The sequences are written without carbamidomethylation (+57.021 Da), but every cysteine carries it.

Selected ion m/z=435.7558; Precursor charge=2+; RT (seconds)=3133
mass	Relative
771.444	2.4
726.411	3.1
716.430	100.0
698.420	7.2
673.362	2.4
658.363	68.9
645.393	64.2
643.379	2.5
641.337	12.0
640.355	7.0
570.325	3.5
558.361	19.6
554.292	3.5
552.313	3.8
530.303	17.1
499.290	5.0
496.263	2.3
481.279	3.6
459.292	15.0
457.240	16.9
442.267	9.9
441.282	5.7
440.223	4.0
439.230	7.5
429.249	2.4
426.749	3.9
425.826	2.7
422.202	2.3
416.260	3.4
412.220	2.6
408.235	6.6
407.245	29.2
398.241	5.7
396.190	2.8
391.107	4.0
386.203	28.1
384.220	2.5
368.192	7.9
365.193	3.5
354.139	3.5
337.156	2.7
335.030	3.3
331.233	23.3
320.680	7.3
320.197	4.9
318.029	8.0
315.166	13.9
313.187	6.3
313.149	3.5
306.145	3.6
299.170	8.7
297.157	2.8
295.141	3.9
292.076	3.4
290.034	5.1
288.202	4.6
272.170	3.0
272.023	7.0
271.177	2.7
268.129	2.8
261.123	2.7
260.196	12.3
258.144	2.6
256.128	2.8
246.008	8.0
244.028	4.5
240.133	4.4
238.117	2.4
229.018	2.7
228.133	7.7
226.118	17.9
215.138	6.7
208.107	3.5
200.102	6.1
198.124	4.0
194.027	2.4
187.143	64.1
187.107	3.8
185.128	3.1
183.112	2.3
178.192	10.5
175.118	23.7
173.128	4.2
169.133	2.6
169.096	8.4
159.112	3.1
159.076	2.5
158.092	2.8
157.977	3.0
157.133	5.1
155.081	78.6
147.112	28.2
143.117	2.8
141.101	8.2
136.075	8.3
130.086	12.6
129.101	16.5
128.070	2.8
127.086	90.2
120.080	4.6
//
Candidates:
1. GPASVQAIK, confident
Elemental formula: C38H67N11O12 | Mass error: -0.0 ppm | Bonds covered: 8 of 8 | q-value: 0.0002 | Protein match: Coagulation factor XIII A chain (F13A1, P00488) | Location: 411-419 | Neutral mass: 869.497 Da | Order taken from the database: none
What each peak is: 127.09 (a2) | 129.10 (y1-H2O) | 130.09 (y1-NH3) | 141.10 (internal PA-CO) | 147.11 (y1) | 155.08 (b2) | 157.13 (internal AI-CO) | 159.08 (internal AS) | 159.11 (internal SV-CO) | 169.10 (internal PA) | 185.13 (internal AI) | 187.11 (internal SV) | 198.12 (a3) | 200.10 (internal QA) | 208.11 (b3-H2O) | 226.12 (b3) | 228.13 (internal VQ) | 238.12 (internal PAS-H2O) | 240.13 (internal ASV-H2O) | 256.13 (internal PAS) | 258.14 (internal ASV) | 260.20 (y2) | 295.14 (b4-H2O) | 297.16 (internal SVQ-H2O) | 299.17 (internal VQA) | 313.15 (b4) | 313.19 (internal QAI) | 315.17 (internal SVQ) | 331.23 (y3) | 384.22 (a5) | 386.20 (internal ASVQ) | 398.24 (y8-H2O^2+) | 407.25 (y8^2+) | 412.22 (b5) | 426.75 (precursor-H2O^2+) | 441.28 (y4-H2O) | 442.27 (y4-NH3) | 459.29 (y4) | 554.29 (internal PASVQA) | 558.36 (y5) | 645.39 (y6) | 698.42 (y7-H2O) | 716.43 (y7)

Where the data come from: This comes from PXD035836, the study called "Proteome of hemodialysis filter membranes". Species of origin: Homo sapiens. Proteins adsorbed to used hemodialysis filter membranes from end-stage renal disease patients were eluted with a chaotropic buffer and characterised by shotgun proteomics to define a core membrane-bound proteome. The design covers inter-patient variability (one dialyzer per patient, helixone versus standard polysulfone membranes) and intra-patient stability (four dialyzers of one patient over 10 days). Sample details: material: hemodialysis membrane eluate; clinical group: end stage renal disease; treatment: hemodialysis; extract: chaotropic buffer elution; method: Orbitrap Fusion Lumos. Proteins were subjected to digestion with trypsin. Fragmentation type: HCD.